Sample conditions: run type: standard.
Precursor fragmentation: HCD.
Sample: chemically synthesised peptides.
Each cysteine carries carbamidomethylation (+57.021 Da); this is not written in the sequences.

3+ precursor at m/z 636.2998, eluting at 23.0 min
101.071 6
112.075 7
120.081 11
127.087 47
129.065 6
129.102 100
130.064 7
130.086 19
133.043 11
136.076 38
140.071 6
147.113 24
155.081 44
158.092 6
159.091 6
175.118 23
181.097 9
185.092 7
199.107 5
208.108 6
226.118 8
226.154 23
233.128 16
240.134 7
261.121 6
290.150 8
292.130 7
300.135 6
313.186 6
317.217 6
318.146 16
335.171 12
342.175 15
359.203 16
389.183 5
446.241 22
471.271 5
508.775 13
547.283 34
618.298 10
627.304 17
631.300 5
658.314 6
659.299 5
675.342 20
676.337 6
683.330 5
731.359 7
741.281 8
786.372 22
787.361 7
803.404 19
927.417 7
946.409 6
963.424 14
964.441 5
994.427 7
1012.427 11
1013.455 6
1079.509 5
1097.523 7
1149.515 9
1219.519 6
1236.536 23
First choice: GPYQPKSWCQQTSPSR
Assignment confidence: 99%
Modified residues: only the fixed ones
Chemical formula: C82H123N25O26S
Calculated monoisotopic mass: 1905.8792 Da
Precursor mass error: -0.8 ppm
Stretches of unproven order: G1-P2, P5-K6, P14-S15
Fragment assignments: imm Q = 101.071, a2 = 127.087, imm C(cam) = 133.043, imm Y = 136.076, b2 = 155.081, y1-NH3 = 158.092, imm W = 159.091, y1 = 175.118, int(SP) = 185.092, int(QP) = 226.118, int(PK) = 226.154, int(PY-CO) = 233.128, int(PY) = 261.121, a3 = 290.150, int(YQ) = 292.130, b3-H2O = 300.135, int(PKS) = 313.186, b3 = 318.146, y3-NH3 = 342.175, y3 = 359.203, int(PYQ) = 389.183, y4 = 446.241, y5 = 547.283, y6-NH3 = 658.314, int(PKSWC) = 659.299, y6 = 675.342, y12++ = 731.359, y7-NH3 = 786.372, int(PKSWCQ) = 787.361, y7 = 803.404, y8-NH3 = 946.409, y8 = 963.424, y9 = 1149.515, y10-NH3 = 1219.519, y10 = 1236.536